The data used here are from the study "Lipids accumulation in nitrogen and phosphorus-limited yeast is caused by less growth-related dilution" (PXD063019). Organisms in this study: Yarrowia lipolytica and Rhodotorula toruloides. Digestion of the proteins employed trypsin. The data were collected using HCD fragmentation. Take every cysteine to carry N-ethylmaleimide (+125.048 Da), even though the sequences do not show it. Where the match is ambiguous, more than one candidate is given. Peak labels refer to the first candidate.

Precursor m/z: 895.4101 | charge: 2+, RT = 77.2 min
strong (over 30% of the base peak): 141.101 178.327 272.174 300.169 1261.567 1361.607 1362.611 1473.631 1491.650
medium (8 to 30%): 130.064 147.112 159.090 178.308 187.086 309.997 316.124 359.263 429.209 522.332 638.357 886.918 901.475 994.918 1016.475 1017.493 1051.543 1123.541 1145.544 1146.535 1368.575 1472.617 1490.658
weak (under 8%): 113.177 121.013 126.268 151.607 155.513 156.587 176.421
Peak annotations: 147.112 (y1 +K), 359.263 (y3 +LV), 522.332 (y4 +Y), 901.475 (y7 +TYD), 1016.475 (y8 +D), 1145.544 (y9 +E), 1361.607 (y11 +TD), 1490.658 (y12 +E), 300.169 (b2 +LW), 429.209 (b3 +E), 1472.617 (y12-H2O), 1473.631 (y12-NH3), 272.174 (a2), 159.090 (imm(W))
Assignment: LWETDEDTYDYLVK, probability 0.99
Formula: C82H116N16O29
Calculated monoisotopic mass: 1788.8094 Da
Mass error: -2.1 ppm
Bonds covered: 8 of 13
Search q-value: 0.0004
Observed mass: 1788.806 Da